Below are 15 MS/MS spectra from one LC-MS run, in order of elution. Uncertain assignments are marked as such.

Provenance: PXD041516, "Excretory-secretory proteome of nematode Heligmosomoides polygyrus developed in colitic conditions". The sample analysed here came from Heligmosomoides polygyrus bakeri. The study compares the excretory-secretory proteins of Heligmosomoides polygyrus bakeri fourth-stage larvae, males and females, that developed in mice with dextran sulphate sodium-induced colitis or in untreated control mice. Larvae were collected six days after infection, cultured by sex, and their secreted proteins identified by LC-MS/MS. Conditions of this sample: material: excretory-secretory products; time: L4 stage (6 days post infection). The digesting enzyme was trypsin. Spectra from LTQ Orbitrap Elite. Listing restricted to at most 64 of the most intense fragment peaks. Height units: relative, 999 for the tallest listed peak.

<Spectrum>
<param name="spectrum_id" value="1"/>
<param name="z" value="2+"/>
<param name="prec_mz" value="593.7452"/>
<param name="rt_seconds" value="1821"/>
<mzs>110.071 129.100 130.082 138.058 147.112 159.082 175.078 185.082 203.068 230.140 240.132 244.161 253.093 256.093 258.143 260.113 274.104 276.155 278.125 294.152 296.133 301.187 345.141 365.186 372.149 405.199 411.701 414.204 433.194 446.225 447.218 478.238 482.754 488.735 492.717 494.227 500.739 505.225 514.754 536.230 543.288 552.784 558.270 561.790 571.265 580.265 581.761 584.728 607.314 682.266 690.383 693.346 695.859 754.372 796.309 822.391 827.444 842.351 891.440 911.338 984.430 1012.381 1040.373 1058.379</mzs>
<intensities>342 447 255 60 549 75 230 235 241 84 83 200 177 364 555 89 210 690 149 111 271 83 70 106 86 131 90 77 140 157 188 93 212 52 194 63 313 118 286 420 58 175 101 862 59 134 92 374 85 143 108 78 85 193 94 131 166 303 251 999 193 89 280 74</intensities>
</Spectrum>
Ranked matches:
* DSAASLDNDEK with a sodium ion in place of a proton (+21.982 Da); the site is not settled [0.90]
Taxon: Heligmosomoides polygyrus | Observed mass: 1185.476 Da
Peaks accounted for: 147.112 y1 +K, 276.155 y2 +E, 505.225 y4 +ND, 842.351 y7 +SLD(na), 984.430 y9 +AA, 492.717 y9(2+), 536.230 y10(2+) +S, 203.068 b2 +DS, 274.104 b3 +A, 345.141 b4 +A, 682.266 b7 +SLD(na), 796.309 b8 +N, 911.338 b9 +D, 1040.373 b10 +E, 258.143 y2-18, 256.093 b3-18, 1012.381 a10

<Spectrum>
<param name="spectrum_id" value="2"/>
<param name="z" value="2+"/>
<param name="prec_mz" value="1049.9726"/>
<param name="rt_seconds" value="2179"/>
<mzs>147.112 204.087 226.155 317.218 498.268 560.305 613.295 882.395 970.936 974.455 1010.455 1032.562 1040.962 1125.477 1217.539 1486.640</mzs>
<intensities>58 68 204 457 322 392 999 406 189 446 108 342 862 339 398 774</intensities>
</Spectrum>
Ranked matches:
* GTGGPKN(deam)GPDGADGGAGGDGADGLK [0.90]
Theoretical neutral mass: 2097.9199 Da | Precursor error: +5.1 ppm | Share of listed intensity explained: 94% | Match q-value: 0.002 | Taxon: Heligmosomoides polygyrus | Observed mass: 2097.931 Da
Peaks accounted for: 147.112 y1 +K, 317.218 y3 +GL, 560.305 y6 +GAD, 974.455 y12, 1217.539 y15 +GAD, 1486.640 y18 +GPD, 970.936 y23(2+), 498.268 b6, 613.295 b7 +N(deam), 882.395 b10 +GPD, 1010.455 b12 +GA, 1125.477 b13 +D, 1040.962 prec-18(2+), 226.155 internal PK

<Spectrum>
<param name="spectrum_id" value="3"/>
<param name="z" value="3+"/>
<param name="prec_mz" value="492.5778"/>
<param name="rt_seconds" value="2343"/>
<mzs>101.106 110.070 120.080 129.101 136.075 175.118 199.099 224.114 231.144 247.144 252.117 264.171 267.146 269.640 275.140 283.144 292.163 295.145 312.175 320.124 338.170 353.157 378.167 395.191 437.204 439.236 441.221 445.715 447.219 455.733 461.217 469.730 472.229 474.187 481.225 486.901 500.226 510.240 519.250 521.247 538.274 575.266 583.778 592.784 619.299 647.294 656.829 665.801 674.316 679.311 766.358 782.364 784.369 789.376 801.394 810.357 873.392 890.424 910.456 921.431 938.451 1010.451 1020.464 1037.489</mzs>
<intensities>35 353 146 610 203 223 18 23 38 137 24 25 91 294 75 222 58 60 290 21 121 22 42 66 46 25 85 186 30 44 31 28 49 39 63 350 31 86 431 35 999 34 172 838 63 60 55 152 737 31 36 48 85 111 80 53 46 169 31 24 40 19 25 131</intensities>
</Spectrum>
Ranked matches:
* KYFFTNHPEHR [0.99]
Theoretical neutral mass: 1474.7106 Da | Precursor error: +0.7 ppm | Share of listed intensity explained: 79% | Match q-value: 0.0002 | Observed mass: 1474.712 Da
Peaks accounted for: 175.118 y1 +R, 312.175 y2 +H, 441.221 y3 +E, 538.274 y4 +P, 269.640 y4(2+), 338.170 y5(2+) +H, 789.376 y6 +N, 395.191 y6(2+), 890.424 y7 +T, 445.715 y7(2+), 1037.489 y8 +F, 519.250 y8(2+), 592.784 y9(2+) +F, 674.316 y10(2+) +Y, 292.163 b2 +KY, 439.236 b3 +F, 801.394 b6 +FTN, 938.451 b7 +H, 469.730 b7(2+), 521.247 y4-17, 873.392 y7-17, 437.204 y7-17(2+), 1020.464 y8-17, 510.240 y8-18(2+), 583.778 y9-18(2+), 665.801 y10-17(2+), 275.140 b2-17, 784.369 b6-17, 921.431 b7-17, 461.217 b7-17(2+), 101.106 a1, 264.171 a2, 910.456 a7, 486.901 prec-17(3+), 295.145 internal FF, 353.157 internal TNH, 500.226 internal FTNH, 110.070 immonium H, 120.080 immonium F, 136.075 immonium Y

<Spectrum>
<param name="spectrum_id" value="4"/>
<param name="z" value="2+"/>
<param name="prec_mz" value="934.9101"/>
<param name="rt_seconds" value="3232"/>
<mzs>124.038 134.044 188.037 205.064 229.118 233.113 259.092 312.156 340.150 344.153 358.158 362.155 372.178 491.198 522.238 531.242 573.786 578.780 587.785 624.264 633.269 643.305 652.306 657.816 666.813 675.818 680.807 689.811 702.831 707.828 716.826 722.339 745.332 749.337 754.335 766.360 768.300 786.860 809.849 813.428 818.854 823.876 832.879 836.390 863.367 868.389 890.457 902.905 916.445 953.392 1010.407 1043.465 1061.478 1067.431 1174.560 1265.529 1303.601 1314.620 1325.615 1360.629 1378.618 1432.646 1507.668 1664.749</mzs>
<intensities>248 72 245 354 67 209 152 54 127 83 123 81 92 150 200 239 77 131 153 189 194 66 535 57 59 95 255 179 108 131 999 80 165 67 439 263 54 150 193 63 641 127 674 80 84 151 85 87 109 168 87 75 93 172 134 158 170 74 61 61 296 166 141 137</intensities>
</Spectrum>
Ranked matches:
* GM(ox)PGGGASHGGAGGPTIEEVD [0.99]
Theoretical neutral mass: 1867.8007 Da | Precursor error: +2.7 ppm | Share of listed intensity explained: 53% | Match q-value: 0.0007 | Taxon: Heligmosomoides polygyrus | Observed mass: 1867.806 Da
Peaks accounted for: 134.044 y1 +D, 233.113 y2 +V, 362.155 y3 +E, 491.198 y4 +E, 1664.749 y19, 832.879 y19(2+), 205.064 b2 +GM(ox), 953.392 b12, 1010.407 b13 +G, 1067.431 b14 +G, 1265.529 b16 +PT, 633.269 b16(2+), 1378.618 b17 +I, 689.811 b17(2+), 1507.668 b18 +E, 754.335 b18(2+), 818.854 b19(2+) +E, 868.389 b20(2+) +V, 823.876 y19-18(2+), 624.264 b16-18(2+), 1314.620 b17-64, 680.807 b17-18(2+), 745.332 b18-18(2+), 809.849 b19-18(2+), 902.905 prec-64(2+), 229.118 internal EV, 259.092 internal EE, 340.150 internal EEV-18, 358.158 internal EEV, 372.178 internal IEE

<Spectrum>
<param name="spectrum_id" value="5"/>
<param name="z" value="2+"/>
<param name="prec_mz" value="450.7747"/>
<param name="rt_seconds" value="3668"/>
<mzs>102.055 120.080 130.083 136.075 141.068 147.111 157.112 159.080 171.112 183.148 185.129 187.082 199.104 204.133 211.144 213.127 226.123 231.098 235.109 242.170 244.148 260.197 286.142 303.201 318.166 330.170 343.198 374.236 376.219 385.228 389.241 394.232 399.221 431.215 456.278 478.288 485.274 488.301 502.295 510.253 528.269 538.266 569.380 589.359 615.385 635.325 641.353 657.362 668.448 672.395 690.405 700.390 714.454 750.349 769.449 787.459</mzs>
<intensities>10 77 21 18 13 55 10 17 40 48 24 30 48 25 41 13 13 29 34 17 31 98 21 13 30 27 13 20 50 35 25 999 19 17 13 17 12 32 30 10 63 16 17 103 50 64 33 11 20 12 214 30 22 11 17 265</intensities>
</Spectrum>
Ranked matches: unassigned
Observed mass: 899.535 Da

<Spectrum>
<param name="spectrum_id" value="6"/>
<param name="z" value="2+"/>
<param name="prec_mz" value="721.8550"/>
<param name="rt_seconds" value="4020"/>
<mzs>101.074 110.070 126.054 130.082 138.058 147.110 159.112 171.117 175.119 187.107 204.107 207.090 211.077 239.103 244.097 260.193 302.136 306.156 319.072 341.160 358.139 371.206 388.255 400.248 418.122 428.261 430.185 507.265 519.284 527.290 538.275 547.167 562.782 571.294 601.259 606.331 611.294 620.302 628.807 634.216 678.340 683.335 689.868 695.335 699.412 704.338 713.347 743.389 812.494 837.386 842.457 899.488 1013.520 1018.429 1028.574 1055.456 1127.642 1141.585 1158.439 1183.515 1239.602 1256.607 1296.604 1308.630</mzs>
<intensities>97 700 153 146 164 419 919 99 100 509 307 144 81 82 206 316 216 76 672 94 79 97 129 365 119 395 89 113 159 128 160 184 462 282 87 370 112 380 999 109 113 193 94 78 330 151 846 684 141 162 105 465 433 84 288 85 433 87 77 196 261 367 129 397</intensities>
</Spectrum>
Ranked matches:
* SVDQNGVHSMQLK [0.99]
Theoretical neutral mass: 1441.6984 Da | Precursor error: -2.0 ppm | Share of listed intensity explained: 52% | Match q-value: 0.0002 | Observed mass: 1441.695 Da
Peaks accounted for: 388.255 y3 +QLK, 606.331 y5 +SM, 743.389 y6 +H, 842.457 y7 +V, 899.488 y8 +G, 1013.520 y9 +N, 507.265 y9(2+), 1141.585 y10 +Q, 571.294 y10(2+), 1256.607 y11 +D, 628.807 y11(2+), 678.340 y12(2+) +V, 187.107 b2 +SV, 302.136 b3 +D, 601.259 b6 +QNG, 837.386 b8 +VH, 1055.456 b10 +SM, 1183.515 b11 +Q, 1296.604 b12 +L, 562.782 y10-17(2+), 159.112 a2, 713.347 prec-17(2+), 358.139 internal DQN, 110.070 immonium H

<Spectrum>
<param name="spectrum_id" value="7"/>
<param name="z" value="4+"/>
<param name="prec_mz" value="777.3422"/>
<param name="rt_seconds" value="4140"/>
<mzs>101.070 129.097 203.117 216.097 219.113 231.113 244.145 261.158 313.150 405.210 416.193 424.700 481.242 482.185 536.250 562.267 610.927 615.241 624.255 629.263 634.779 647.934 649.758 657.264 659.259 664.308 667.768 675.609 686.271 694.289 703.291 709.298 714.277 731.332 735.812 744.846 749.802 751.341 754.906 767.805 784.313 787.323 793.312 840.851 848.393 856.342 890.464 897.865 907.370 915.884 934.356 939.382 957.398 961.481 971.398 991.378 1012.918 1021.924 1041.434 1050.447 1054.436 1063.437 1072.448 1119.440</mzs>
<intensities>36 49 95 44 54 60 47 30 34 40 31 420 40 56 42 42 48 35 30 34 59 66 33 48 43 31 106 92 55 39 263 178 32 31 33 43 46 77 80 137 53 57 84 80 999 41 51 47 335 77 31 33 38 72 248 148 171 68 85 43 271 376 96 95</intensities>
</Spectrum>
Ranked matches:
* MVDSSHPEYDHEASIDQTTIPSQMGSNK at M+2 [0.90]
Theoretical neutral mass: 3103.3499 Da | Share of listed intensity explained: 58% | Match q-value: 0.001 | Observed mass: 3105.340 Da (M+2 peak)
Peaks accounted for: 261.158 y2 +NK, 405.210 y4 +GS, 536.250 y5 +M, 664.308 y6 +Q, 751.341 y7 +S, 848.393 y8 +P, 424.700 y8(2+), 961.481 y9 +I, 481.242 y9(2+), 231.113 b2 +MV, 657.264 b6, 649.758 b11(2+), 714.277 b12(2+) +E, 749.802 b13(2+) +A, 793.312 b14(2+) +S, 907.370 b16(2+) +ID, 971.398 b17(2+) +Q, 647.934 b17(3+), 1021.924 b18(2+) +T, 1072.448 b19(2+) +T, 784.313 b14-18(2+), 840.851 b15-18(2+), 1012.918 b18-18(2+), 1063.437 b19-18(2+), 216.097 internal SQ, 313.150 internal PSQ, 101.070 immonium Q

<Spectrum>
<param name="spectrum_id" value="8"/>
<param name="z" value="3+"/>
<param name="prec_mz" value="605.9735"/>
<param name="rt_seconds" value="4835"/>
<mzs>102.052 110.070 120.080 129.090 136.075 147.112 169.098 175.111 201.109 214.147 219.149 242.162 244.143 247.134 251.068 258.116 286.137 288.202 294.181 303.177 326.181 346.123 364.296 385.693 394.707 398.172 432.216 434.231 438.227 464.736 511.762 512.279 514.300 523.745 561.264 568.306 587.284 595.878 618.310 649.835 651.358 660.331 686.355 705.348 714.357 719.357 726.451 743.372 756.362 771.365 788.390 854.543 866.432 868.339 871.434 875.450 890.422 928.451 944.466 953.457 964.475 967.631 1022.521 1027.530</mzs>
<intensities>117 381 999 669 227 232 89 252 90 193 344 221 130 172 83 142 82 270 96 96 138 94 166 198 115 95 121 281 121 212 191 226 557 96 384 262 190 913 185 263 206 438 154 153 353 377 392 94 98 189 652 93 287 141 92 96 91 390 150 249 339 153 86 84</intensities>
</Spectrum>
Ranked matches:
* VPFGGEVGQGVQVEEQR at M+1 [0.99]
Theoretical neutral mass: 1813.8959 Da | Share of listed intensity explained: 28% | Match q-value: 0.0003 | Taxon: Heligmosomoides polygyrus | Observed mass: 1814.899 Da (M+1 peak)
Peaks accounted for: 303.177 y2 +QR, 432.216 y3 +E, 561.264 y4 +E, 660.331 y5 +V, 788.390 y6 +Q, 587.284 b6, 686.355 b7 +V, 743.372 b8 +G, 871.434 b9 +Q, 928.451 b10 +G, 1027.530 b11 +V, 771.365 y6-17, 385.693 y6-18(2+), 286.137 internal GEV, 120.080 immonium F

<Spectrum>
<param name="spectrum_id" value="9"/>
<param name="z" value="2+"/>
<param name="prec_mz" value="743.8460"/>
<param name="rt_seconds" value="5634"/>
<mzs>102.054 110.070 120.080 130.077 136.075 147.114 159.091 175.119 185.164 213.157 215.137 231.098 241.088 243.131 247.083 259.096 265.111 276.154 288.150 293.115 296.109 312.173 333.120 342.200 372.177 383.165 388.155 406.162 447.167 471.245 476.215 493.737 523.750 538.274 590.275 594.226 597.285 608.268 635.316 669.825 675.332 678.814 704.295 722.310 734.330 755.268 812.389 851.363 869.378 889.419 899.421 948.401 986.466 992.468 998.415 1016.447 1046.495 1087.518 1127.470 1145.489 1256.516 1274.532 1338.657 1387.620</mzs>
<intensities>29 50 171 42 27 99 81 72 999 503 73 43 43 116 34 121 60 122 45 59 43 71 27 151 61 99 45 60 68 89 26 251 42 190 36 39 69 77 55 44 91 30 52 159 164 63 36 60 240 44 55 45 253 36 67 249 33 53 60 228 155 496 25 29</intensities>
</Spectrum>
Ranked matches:
* VIEEFFNNW(diox)EK [0.90]
Theoretical neutral mass: 1485.6776 Da | Precursor error: -0.1 ppm | Share of listed intensity explained: 60% | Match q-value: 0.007 | Observed mass: 1485.677 Da
Peaks accounted for: 147.114 y1 +K, 276.154 y2 +E, 608.268 y4 +NW(diox), 722.310 y5 +N, 869.378 y6 +F, 1016.447 y7 +F, 1145.489 y8 +E, 1274.532 y9 +E, 1387.620 y10 +I, 213.157 b2 +VI, 342.200 b3 +E, 471.245 b4 +E, 476.215 y3-18, 704.295 y5-18, 851.363 y6-18, 1127.470 y8-18, 1256.516 y9-18, 185.164 a2, 333.120 internal NW(diox), 372.177 internal IEE, 406.162 internal EEF, 594.226 internal FNNW(diox), 102.054 immonium E, 120.080 immonium F, 159.091 immonium W

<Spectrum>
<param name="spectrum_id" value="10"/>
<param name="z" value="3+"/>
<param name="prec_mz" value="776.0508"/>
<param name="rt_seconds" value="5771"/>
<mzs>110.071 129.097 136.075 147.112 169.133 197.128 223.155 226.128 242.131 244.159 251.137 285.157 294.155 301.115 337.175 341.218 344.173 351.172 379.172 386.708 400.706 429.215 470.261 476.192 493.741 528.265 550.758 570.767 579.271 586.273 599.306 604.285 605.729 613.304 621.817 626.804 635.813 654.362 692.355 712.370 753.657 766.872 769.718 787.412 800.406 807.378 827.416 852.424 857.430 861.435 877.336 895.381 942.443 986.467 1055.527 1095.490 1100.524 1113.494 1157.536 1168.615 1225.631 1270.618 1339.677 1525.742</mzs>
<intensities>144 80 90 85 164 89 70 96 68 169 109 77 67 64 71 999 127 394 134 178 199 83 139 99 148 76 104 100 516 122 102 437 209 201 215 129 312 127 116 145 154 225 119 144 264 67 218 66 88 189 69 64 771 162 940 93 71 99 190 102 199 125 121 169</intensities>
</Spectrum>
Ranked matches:
* GPHSPQPVGENGLLDDLEEPPK at M+1 [0.99]
Theoretical neutral mass: 2324.1285 Da | Share of listed intensity explained: 73% | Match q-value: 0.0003 | Observed mass: 2325.131 Da (M+1 peak)
Peaks accounted for: 147.112 y1 +K, 341.218 y3 +PP, 470.261 y4 +E, 599.306 y5 +E, 827.416 y7 +DL, 942.443 y8 +D, 1055.527 y9 +L, 528.265 y9(2+), 1168.615 y10 +L, 1225.631 y11 +G, 1339.677 y12 +N, 1525.742 y14 +GE, 861.435 y16(2+) +PV, 379.172 b4, 604.285 b6 +PQ, 351.172 b7(2+) +P, 800.406 b8 +V, 400.706 b8(2+), 857.430 b9 +G, 429.215 b9(2+), 986.467 b10 +E, 493.741 b10(2+), 550.758 b11(2+) +N, 1157.536 b12 +G, 579.271 b12(2+), 1270.618 b13 +L, 635.813 b13(2+), 692.355 b14(2+) +L, 807.378 b16(2+) +DD, 852.424 y16-18(2+), 586.273 b6-18, 626.804 b13-18(2+), 769.718 prec-18(3+), 169.133 internal PV-28, 197.128 internal PV, 285.157 internal NGL, 301.115 internal GEN, 110.071 immonium H

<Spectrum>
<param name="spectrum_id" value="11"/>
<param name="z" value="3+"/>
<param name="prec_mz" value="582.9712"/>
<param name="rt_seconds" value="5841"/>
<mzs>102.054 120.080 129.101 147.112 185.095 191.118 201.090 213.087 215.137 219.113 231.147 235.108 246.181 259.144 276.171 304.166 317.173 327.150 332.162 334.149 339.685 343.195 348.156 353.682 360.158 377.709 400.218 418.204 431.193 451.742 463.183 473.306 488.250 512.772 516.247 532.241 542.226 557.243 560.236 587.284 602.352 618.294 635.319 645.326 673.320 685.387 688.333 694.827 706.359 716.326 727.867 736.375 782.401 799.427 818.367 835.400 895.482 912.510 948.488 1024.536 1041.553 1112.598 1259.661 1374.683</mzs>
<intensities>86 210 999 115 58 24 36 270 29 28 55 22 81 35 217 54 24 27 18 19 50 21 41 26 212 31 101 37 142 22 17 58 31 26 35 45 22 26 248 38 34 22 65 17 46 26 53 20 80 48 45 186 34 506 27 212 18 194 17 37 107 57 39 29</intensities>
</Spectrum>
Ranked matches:
* FKPDFAEINT(-h2o)ENIVK [0.85]
* other [0.15]
Theoretical neutral mass: 1745.8988 Da | Precursor error: -4.0 ppm | Share of listed intensity explained: 87% | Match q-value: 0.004 | Taxon: Heligmosomoides polygyrus | Observed mass: 1745.892 Da
Peaks accounted for: 147.112 y1 +K, 246.181 y2 +V, 473.306 y4 +NI, 602.352 y5 +E, 685.387 y6 +T(-h2o), 343.195 y6(2+), 799.427 y7 +N, 400.218 y7(2+), 912.510 y8 +I, 1041.553 y9 +E, 1112.598 y10 +A, 1259.661 y11 +F, 1374.683 y12 +D, 736.375 y13(2+) +P, 276.171 b2 +FK, 488.250 b4 +PD, 635.319 b5 +F, 706.359 b6 +A, 353.682 b6(2+), 835.400 b7 +E, 418.204 b7(2+), 948.488 b8 +I, 694.827 b12(2+), 129.101 y1-18, 782.401 y7-17, 895.482 y8-17, 1024.536 y9-17, 512.772 y9-17(2+), 727.867 y13-17(2+), 259.144 b2-17, 618.294 b5-17, 818.367 b7-17, 191.118 internal FA-28, 213.087 internal PD, 219.113 internal FA, 348.156 internal FAE, 360.158 internal PDF, 431.193 internal PDFA, 463.183 internal DFAE, 560.236 internal PDFAE, 673.320 internal PDFAEI, 102.054 immonium E, 120.080 immonium F

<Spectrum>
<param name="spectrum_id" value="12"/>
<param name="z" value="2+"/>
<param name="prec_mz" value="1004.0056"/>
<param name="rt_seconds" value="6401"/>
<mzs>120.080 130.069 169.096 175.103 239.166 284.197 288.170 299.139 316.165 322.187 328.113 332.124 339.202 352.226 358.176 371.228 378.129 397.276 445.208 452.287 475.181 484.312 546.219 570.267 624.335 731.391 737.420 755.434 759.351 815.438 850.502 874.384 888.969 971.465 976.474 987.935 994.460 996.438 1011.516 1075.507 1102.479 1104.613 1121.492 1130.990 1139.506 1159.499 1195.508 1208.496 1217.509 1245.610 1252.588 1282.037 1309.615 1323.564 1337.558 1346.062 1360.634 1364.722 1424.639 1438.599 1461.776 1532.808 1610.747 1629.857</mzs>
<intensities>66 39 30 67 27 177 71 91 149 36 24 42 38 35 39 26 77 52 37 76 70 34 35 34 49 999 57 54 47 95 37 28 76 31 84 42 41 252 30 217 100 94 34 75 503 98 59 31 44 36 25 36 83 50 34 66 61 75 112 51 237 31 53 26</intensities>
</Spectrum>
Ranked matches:
* GLILSVDGLPENSSMM(diox)AIK [0.20]
* GLILSVDGLPENSSM(diox)MAIK [0.15]
* other [0.65]
Observed mass: 2005.997 Da
Peaks accounted for (first sequence): 1139.506 y10, 1252.588 y11 +L, 1309.615 y12 +G, 1424.639 y13 +D, 1610.747 y15 +SV, 284.197 b3 +GLI, 397.276 b4 +L, 484.312 b5 +S, 755.434 b8 +VDG, 1121.492 y10-18, 737.420 b8-18, 850.502 b9-18, 1364.722 b14-18

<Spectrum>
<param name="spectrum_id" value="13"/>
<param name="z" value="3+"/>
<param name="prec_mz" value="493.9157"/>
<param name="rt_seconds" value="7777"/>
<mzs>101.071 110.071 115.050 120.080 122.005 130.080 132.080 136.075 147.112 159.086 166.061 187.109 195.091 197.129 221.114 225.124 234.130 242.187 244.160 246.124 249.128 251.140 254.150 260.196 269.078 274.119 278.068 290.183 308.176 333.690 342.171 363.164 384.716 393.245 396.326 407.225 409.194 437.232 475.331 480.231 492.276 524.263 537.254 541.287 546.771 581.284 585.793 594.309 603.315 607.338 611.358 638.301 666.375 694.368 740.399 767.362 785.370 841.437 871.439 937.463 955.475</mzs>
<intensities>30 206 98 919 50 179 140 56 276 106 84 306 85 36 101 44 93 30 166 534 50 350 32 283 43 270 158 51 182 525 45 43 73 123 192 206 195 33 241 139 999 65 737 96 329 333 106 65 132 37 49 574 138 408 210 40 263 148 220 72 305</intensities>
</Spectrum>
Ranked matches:
* SWLHGIFTGAC(mmts)LK at M+1 [0.99]
Theoretical neutral mass: 1477.7210 Da | Share of listed intensity explained: 54% | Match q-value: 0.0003 | Observed mass: 1478.725 Da (M+1 peak)
Peaks accounted for: 147.112 y1 +K, 260.196 y2 +L, 409.194 y3 +C(mmts), 480.231 y4 +A, 537.254 y5 +G, 638.301 y6 +T, 785.370 y7 +F, 955.475 y9 +GI, 546.771 y10(2+) +H, 603.315 y11(2+) +L, 274.119 b2 +SW, 524.263 b4 +LH, 581.284 b5 +G, 694.368 b6 +I, 841.437 b7 +F, 242.187 y2-18, 767.362 y7-18, 937.463 y9-18, 594.309 y11-18(2+), 246.124 a2, 666.375 a6, 437.232 internal WLH, 110.071 immonium H, 120.080 immonium F

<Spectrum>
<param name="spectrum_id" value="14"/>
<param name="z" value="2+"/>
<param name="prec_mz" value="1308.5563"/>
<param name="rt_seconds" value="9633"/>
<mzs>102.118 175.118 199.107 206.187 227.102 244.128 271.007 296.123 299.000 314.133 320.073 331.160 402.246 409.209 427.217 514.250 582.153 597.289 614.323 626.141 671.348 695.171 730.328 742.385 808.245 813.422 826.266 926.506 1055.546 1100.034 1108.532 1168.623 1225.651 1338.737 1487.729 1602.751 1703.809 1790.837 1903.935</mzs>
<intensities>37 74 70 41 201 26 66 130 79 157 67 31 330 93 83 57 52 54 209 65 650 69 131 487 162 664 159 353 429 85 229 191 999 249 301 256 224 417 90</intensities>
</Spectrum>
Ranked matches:
* C(mmts)C(mmts)TPESLSTDC(mmts)IGLEIAAGPDGGLR [0.99]
Theoretical neutral mass: 2615.0868 Da | Precursor error: +4.3 ppm | Share of listed intensity explained: 91% | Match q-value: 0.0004 | Taxon: Heligmosomoides polygyrus | Observed mass: 2615.098 Da
Peaks accounted for: 175.118 y1 +R, 402.246 y4 +GGL, 614.323 y6 +PD, 671.348 y7 +G, 742.385 y8 +A, 813.422 y9 +A, 926.506 y10 +I, 1055.546 y11 +E, 1168.623 y12 +L, 1225.651 y13 +G, 1338.737 y14 +I, 1487.729 y15 +C(mmts), 1602.751 y16 +D, 1703.809 y17 +T, 1790.837 y18 +S, 1903.935 y19 +L, 299.000 b2 +C(mmts)C(mmts), 626.141 b5 +TPE, 826.266 b7 +SL, 597.289 y6-17, 1100.034 y22-18(2+), 695.171 b6-18, 808.245 b7-18, 271.007 a2, 199.107 internal TP, 227.102 internal PE, 296.123 internal PES-18, 314.133 internal PES, 427.217 internal PESL, 514.250 internal PESLS

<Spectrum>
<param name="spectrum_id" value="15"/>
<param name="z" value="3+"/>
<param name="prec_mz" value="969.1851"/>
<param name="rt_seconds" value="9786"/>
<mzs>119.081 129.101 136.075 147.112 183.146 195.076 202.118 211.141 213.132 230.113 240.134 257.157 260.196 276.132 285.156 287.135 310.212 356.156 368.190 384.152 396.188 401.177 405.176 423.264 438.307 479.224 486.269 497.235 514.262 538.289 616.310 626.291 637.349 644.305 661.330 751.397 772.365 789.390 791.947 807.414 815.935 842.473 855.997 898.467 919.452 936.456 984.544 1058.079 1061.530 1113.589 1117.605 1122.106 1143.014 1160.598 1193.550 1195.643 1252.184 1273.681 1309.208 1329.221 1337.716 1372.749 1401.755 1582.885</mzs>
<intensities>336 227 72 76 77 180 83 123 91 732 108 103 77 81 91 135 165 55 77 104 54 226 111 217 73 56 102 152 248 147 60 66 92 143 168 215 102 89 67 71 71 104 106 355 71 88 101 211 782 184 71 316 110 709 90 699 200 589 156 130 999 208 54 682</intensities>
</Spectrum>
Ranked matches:
* TQGNLFQFEQKPLVIVYFNVDYLK at M+2 [0.99]
Theoretical neutral mass: 2902.5269 Da | Share of listed intensity explained: 85% | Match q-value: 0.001 | Taxon: Heligmosomoides polygyrus | Observed mass: 2904.533 Da (M+2 peak)
Peaks accounted for: 147.112 y1 +K, 260.196 y2 +L, 423.264 y3 +Y, 538.289 y4 +D, 637.349 y5 +V, 751.397 y6 +N, 898.467 y7 +F, 1061.530 y8 +Y, 1160.598 y9 +V, 1273.681 y10 +I, 1372.749 y11 +V, 1582.885 y13 +PL, 791.947 y13(2+), 855.997 y14(2+) +K, 984.544 y16(2+) +EQ, 1058.079 y17(2+) +F, 1122.106 y18(2+) +Q, 1195.643 y19(2+) +F, 1252.184 y20(2+) +L, 1309.208 y21(2+) +N, 1337.716 y22(2+) +G, 1401.755 y23(2+) +Q, 230.113 b2 +TQ, 287.135 b3 +G, 401.177 b4 +N, 514.262 b5 +L, 661.330 b6 +F, 789.390 b7 +Q, 936.456 b8 +F, 1193.550 b10 +EQ, 815.935 b14(2+), 129.101 y1-18, 1113.589 y18-17(2+), 384.152 b4-17, 497.235 b5-17, 644.305 b6-17, 772.365 b7-17, 807.414 b14-17(2+), 202.118 a2, 486.269 a5, 276.132 internal FQ, 285.156 internal GNL, 310.212 internal PLV, 405.176 internal QFE, 438.307 internal KPLV, 136.075 immonium Y